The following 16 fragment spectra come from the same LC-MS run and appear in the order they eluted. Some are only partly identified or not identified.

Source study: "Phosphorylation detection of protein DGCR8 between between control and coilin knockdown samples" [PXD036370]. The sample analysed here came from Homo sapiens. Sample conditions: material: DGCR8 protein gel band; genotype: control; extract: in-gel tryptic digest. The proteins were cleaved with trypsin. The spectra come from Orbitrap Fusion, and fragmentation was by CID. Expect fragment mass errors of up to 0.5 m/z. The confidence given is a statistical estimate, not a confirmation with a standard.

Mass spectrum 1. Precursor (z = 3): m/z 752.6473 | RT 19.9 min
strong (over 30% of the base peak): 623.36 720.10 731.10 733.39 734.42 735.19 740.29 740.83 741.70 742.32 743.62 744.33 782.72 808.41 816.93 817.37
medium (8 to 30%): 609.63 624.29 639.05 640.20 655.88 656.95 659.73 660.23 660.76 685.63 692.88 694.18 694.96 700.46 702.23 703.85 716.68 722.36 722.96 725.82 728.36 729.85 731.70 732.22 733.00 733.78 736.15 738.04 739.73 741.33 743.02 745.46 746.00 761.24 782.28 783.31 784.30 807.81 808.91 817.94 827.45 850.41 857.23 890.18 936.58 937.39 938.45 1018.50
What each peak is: 623.36: y5, 850.41: y7, 659.73: b13(2+), 816.93: b16(2+), 624.29: y5 isotope
Plausible peptides:
  YGGDSDHPSDGETSVQPM[Oxidation]MTK selected as M+1 (very low)
  YGGDSDHPSDGETSVQPMM[Oxidation]TK selected as M+1 (very low)

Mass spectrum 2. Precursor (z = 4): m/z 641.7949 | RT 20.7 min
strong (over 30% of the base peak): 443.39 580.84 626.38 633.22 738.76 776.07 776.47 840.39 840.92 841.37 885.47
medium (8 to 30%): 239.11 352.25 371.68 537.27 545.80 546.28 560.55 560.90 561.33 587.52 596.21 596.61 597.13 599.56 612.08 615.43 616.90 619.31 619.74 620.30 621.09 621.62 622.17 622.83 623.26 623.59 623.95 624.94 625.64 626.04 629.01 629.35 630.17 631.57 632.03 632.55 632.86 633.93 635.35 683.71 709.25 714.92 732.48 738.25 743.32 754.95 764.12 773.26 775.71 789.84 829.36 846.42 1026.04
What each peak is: 620.30: y5, 633.22: y11(2+), 714.92: y12(2+), 776.07: y20(3+), 239.11: b2, 352.25: b3
Plausible peptides:
  THIYSGTLM[Oxidation]DYKDDEGTSEEKK selected as M+1 (very high)

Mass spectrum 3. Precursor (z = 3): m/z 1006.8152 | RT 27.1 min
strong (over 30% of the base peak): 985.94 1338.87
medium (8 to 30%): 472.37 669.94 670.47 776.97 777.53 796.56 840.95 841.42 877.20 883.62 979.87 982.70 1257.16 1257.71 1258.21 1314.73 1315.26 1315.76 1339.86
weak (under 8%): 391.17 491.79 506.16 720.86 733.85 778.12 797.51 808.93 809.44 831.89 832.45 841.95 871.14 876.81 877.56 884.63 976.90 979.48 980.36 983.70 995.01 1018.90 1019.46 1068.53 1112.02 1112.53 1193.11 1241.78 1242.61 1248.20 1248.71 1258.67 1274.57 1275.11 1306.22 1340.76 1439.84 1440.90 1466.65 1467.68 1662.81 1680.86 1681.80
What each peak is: 472.37: y4, 796.56: y7, 883.62: y8, 982.70: y9, 1241.78: y12, 1338.87: y13, 669.94: y13(2+), 1439.84: y14, 776.97: y15(2+), 985.94: y19(2+), 1257.16: y23(2+), 1314.73: y24(2+), 877.20: y24(3+), 391.17: b3, 506.16: b4, 1466.65: b12, 733.85: b12(2+), 1680.86: b14, 840.95: b14(2+), 1018.90: b18(2+), 1068.53: b19(2+), 1112.02: b20(2+), 1248.20: y23-18(2+), 1662.81: b14-18, 831.89: b14-18(2+), 797.51: y7 isotope, 884.63: y8 isotope, 983.70: y9 isotope, 1339.86: y13 isotope, 1440.90: y14 isotope, 1467.68: b12 isotope, 1681.80: b14 isotope
Plausible peptides:
  M[Oxidation]KDN[Deamidated]EEREQSSDLTPSGDVSPVKPLSR (moderate)
  M[Oxidation]KDNEEREQ[Deamidated]SSDLTPSGDVSPVKPLSR (very low)

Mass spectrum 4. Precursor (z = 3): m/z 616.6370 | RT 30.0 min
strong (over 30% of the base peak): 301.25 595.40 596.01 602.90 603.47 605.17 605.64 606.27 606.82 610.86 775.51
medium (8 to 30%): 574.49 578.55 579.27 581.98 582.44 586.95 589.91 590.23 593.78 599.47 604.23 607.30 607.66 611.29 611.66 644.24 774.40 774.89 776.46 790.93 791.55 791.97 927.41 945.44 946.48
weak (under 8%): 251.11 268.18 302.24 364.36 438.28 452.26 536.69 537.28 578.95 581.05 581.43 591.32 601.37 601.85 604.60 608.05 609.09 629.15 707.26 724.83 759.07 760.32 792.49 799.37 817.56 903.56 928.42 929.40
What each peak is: 301.25: y3, 775.51: y7, 903.56: y8, 452.26: y8(2+), 602.90: y11(2+), 790.93: y15(2+), 268.18: b2, 644.24: b6, 945.44: b9, 537.28: b10(2+), 724.83: b13(2+), 774.40: b14(2+), 251.11: b2-17, 927.41: b9-18, 776.46: y7 isotope, 946.48: b9 isotope
Plausible peptides:
  NH[Oxidation]GM[Oxidation]GDTSIKFEVVPGK (low)

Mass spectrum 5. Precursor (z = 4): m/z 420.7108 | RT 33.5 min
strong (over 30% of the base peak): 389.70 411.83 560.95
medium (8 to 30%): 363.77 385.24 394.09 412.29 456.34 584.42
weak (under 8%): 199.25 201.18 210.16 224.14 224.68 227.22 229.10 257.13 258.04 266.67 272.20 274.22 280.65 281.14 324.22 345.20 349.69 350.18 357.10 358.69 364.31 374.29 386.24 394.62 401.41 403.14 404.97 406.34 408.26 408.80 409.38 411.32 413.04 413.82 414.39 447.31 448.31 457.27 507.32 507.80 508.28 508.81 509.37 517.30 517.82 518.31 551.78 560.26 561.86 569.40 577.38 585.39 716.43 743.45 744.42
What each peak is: -
Plausible peptides: unassigned

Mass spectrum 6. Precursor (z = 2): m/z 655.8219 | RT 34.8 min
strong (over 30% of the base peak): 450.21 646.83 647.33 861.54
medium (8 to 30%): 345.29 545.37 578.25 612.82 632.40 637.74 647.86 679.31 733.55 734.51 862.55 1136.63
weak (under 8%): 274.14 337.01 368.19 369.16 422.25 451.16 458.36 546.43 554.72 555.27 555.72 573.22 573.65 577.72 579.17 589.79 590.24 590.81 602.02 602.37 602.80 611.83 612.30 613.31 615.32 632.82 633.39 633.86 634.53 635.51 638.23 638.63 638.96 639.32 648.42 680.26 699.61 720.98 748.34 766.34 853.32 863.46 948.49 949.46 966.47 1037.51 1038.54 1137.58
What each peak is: 274.14: y2, 345.29: y3, 458.36: y4, 545.37: y5, 632.40: y6, 733.55: y7, 861.54: y8, 450.21: b4, 578.25: b5, 679.31: b6, 766.34: b7, 853.32: b8, 966.47: b9, 1037.51: b10, 1136.63: b11, 748.34: b7-18, 948.49: b9-18, 422.25: a4, 646.83: precursor-18(2+), 451.16: b4 isotope, 546.43: y5 isotope, 579.17: b5 isotope, 680.26: b6 isotope, 734.51: y7 isotope, 862.55: y8 isotope, 1038.54: b10 isotope, 1137.58: b11 isotope
Plausible peptides:
  NAC[Trioxidation]LQTSSLAVR (high)

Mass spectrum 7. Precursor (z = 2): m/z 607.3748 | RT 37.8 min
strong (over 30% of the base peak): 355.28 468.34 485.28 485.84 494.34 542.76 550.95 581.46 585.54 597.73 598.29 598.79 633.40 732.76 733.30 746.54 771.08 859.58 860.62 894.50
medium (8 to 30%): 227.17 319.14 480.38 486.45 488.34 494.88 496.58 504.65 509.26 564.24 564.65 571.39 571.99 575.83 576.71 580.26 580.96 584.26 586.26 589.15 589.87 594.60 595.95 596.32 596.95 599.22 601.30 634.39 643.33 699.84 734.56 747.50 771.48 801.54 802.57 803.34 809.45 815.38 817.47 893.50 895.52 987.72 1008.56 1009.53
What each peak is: 480.38: y4, 633.40: y5, 746.54: y6, 859.58: y7, 987.72: y8, 494.34: y8(2+), 550.95: y9(2+), 227.17: b2, 355.28: b3, 468.34: b4, 581.46: b5, 734.56: b6, 598.29: precursor-18(2+), 634.39: y5 isotope, 747.50: y6 isotope, 860.62: y7 isotope
Plausible peptides:
  ILQLLH[Oxidation]PHVK (moderate)

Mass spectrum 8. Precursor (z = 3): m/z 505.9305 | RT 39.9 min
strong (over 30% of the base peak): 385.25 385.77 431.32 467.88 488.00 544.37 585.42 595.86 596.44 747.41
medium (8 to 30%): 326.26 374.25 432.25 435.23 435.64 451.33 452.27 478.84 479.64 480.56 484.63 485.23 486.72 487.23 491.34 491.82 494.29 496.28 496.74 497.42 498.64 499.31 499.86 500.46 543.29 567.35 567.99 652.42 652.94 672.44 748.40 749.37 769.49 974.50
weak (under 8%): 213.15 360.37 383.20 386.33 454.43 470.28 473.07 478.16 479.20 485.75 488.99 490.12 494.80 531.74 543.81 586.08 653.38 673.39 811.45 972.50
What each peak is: 374.25: y3, 431.32: y4, 544.37: y5, 672.44: y7, 769.49: y8, 385.25: y8(2+), 531.74: y11(2+), 567.35: y12(2+), 595.86: y13(2+), 652.42: y14(2+), 213.15: b2, 326.26: b3, 383.20: b4, 454.43: b5, 747.41: b8, 451.33: b10(2+), 972.50: b11, 486.72: b11(2+), 543.29: b12(2+), 432.25: y4 isotope, 673.39: y7 isotope, 748.40: b8 isotope
Plausible peptides:
  DPLGAEAAPGALGQVK, carrying a sodium ion in place of a proton (+21.982 Da) at an undetermined site (high)

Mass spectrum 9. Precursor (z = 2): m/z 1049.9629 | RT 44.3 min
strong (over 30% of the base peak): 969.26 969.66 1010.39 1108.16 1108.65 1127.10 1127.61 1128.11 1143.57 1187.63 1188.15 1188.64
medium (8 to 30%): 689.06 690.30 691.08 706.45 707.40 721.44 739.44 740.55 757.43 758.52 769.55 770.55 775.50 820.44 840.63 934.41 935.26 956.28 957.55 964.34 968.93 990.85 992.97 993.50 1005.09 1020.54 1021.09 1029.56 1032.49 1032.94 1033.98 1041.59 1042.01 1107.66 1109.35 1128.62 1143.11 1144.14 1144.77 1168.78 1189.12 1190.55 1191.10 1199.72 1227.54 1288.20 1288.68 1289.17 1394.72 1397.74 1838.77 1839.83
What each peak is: -
Plausible peptides: unassigned

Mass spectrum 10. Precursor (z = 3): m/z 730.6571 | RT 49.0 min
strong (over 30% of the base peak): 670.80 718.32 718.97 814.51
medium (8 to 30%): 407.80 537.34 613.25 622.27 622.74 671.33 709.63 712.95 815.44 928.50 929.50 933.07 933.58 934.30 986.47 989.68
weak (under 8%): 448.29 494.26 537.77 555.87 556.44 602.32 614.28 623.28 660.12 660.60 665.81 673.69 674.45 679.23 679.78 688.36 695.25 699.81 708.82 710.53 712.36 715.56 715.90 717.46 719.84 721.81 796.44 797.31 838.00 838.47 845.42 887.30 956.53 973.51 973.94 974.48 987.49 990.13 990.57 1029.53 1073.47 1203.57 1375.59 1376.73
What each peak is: 717.46: y6, 814.51: y7, 407.80: y7(2+), 928.50: y8, 1029.53: y9, 1203.57: y11, 602.32: y11(2+), 887.30: b7, 986.47: b8, 1073.47: b9, 537.34: b9(2+), 1375.59: b12, 688.36: b12(2+), 973.51: b17(2+), 613.25: y5-17, 622.27: b11-18(2+), 815.44: y7 isotope, 929.50: y8 isotope, 987.49: b8 isotope, 1376.73: b12 isotope
Plausible peptides:
  IM[Oxidation]GFDFC[Carbamidomethyl]VSSTNPSEQEPK selected as M+1 (high)

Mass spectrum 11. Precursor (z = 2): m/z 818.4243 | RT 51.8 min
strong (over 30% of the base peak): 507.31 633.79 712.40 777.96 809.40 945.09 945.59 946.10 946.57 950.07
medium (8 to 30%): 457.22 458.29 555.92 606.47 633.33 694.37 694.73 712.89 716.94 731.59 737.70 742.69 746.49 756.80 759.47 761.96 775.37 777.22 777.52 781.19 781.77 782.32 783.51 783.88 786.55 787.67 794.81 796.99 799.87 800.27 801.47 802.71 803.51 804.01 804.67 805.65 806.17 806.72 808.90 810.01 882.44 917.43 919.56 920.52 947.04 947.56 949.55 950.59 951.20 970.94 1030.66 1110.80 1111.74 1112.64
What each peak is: 507.31: y4, 606.47: y5, 919.56: y8, 712.40: y13(2+), 917.43: b9, 1030.66: b10, 809.40: precursor-18(2+)
Plausible peptides:
  LVN[Deamidated]GM[Oxidation]GQSLIVSWSK (high)
  LVNGM[Oxidation]GQ[Deamidated]SLIVSWSK (very low)

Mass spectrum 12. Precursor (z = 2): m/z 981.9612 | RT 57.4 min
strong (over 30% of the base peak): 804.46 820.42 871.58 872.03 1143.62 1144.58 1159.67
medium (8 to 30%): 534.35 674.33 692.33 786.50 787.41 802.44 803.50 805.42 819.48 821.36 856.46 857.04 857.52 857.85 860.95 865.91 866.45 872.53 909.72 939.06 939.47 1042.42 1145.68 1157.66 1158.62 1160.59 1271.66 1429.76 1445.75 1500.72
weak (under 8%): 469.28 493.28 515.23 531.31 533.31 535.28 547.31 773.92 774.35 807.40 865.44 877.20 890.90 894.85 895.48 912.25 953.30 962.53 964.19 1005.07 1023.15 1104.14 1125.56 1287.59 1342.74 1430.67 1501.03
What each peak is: 803.50: y7, 1143.62: y11, 1271.66: y12, 1429.76: y14, 1500.72: y15, 534.35: b5, 692.33: b7, 820.42: b8, 1125.56: y11-18, 674.33: b7-18, 802.44: b8-18, 821.36: b8 isotope, 1144.58: y11 isotope, 1430.67: y14 isotope
Plausible peptides:
  M[Dioxidation]SIVASAQPGGEPLC[Carbamidomethyl]TVDV (low)

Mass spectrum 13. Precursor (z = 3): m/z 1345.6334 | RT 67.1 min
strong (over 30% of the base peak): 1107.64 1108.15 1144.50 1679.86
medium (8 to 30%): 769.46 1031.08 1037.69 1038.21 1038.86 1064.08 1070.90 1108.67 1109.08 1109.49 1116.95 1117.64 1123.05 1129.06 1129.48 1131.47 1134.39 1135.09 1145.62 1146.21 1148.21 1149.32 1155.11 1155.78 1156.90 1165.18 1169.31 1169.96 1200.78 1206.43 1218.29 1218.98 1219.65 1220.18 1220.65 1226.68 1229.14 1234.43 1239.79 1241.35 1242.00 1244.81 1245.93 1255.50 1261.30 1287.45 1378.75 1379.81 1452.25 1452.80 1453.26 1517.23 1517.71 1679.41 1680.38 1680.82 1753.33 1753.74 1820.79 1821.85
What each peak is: 769.46: y8, 1378.75: y15, 1107.64: y23(2+), 1165.18: y24(2+), 1200.78: y25(2+), 1229.14: y26(2+), 1452.25: y30(2+), 1679.41: y34(2+), 1131.47: b10, 1820.79: b17, 1453.26: b28-18(2+), 1821.85: b17 isotope
Plausible peptides:
  SAELEFPLDEPDSM[Oxidation]GADPGPPDEKDPLGAEAAPGALGQVK selected as M+1 (low)

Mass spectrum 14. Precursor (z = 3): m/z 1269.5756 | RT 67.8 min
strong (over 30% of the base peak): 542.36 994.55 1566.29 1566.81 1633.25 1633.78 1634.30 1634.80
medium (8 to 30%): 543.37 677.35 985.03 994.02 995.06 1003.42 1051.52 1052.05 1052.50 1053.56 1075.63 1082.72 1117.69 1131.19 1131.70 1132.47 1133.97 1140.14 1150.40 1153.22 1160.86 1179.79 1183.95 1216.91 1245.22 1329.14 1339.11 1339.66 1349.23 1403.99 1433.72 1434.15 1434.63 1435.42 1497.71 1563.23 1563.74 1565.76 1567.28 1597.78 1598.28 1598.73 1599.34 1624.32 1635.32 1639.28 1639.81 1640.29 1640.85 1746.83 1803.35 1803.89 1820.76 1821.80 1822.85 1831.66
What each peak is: 542.36: y6, 994.02: y21(2+), 1051.52: y22(2+), 1565.76: y32(2+), 1639.28: y33(2+), 677.35: b6, 1131.70: b10, 1820.76: b17, 1433.72: b27(2+), 1497.71: b29(2+), 1597.78: b31(2+), 1633.25: b32(2+), 1624.32: b32-18(2+), 543.37: y6 isotope, 1821.80: b17 isotope
Plausible peptides:
  SAELEFPLDEPDSM[Oxidation]GADPGPPDEKDPLGAEAAPGALGQ (high)

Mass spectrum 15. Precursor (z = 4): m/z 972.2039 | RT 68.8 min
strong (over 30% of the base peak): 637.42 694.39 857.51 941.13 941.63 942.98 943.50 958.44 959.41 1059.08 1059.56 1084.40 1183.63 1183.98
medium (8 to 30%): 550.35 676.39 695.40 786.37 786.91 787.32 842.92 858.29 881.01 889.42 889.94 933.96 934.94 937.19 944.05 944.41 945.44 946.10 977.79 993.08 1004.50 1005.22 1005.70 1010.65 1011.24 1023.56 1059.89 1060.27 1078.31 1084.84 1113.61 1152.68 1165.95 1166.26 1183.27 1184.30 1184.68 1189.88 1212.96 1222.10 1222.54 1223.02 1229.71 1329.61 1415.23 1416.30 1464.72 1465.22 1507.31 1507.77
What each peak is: 550.35: y6, 637.42: y7, 694.39: y8, 857.51: y9, 958.44: y10, 1229.71: y13, 1166.26: y24(2+), 1223.02: y25(2+), 1023.56: b8, 1152.68: b9, 942.98: b15(2+), 1222.10: b21(2+), 1415.23: b25(2+), 1464.72: b26(2+), 676.39: y8-18, 695.40: y8 isotope, 959.41: y10 isotope
Plausible peptides:
  VRPVYNFFEC[Carbamidomethyl]ENP[Oxidation]SEPFGASVTIDGVTYGSGTASSK (very low)
  VRPVYNFFEC[Carbamidomethyl]ENPSEP[Oxidation]FGASVTIDGVTYGSGTASSK (very low)
  VRP[Oxidation]VYNFFEC[Carbamidomethyl]ENPSEPFGASVTIDGVTYGSGTASSK (very low)

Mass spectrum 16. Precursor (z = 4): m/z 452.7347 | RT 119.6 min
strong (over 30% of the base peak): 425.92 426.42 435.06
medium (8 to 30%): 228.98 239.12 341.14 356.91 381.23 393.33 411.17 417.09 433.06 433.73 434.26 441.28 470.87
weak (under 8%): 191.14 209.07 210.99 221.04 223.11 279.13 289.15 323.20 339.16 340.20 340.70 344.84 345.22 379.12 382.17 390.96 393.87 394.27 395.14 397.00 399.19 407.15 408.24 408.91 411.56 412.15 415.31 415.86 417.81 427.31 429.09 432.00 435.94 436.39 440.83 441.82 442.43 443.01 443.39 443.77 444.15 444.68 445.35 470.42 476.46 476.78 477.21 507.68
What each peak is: -
Plausible peptides: not identified